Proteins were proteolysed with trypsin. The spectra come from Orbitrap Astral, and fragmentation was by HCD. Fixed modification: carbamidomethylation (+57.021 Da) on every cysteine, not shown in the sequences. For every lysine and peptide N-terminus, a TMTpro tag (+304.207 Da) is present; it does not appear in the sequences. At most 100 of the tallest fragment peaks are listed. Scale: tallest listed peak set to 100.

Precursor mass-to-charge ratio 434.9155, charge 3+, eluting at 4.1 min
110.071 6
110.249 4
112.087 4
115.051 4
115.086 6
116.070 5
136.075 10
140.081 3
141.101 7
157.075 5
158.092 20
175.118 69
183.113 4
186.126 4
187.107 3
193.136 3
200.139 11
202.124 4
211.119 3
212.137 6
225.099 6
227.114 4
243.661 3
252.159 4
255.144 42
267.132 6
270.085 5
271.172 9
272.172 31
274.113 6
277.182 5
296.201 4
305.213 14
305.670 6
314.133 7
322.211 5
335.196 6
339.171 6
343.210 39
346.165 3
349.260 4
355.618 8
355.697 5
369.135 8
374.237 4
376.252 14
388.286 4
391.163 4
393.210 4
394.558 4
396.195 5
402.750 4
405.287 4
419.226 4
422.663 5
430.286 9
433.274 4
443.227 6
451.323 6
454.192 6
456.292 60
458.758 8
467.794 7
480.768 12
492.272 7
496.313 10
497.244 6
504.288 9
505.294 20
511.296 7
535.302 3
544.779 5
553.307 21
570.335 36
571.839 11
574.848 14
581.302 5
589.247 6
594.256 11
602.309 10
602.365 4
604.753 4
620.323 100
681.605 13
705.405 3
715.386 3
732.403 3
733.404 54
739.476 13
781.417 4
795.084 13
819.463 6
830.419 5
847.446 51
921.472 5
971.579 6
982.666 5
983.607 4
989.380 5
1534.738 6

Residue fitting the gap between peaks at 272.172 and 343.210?
With a residue mass of 71.037, alanine (A) matches the gap of 71.038.

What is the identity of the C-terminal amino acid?
R (arginine).

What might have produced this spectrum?
#1 AEDLNIAPR | 99%

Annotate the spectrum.
ion	m/z
imm R-NH3	112.09
y1-NH3	158.09
y1	175.12
y2-NH3	255.14
y2	272.17
cleaved tag	305.21
y3	343.21
b1	376.25
y4	456.29
b2	505.29
y5-NH3	553.31
y5	570.34
b3-H2O	602.31
b3	620.32
a4	705.41
b4-H2O	715.39
b4	733.40
y7-NH3	781.42
b5-NH3	830.42
b5	847.45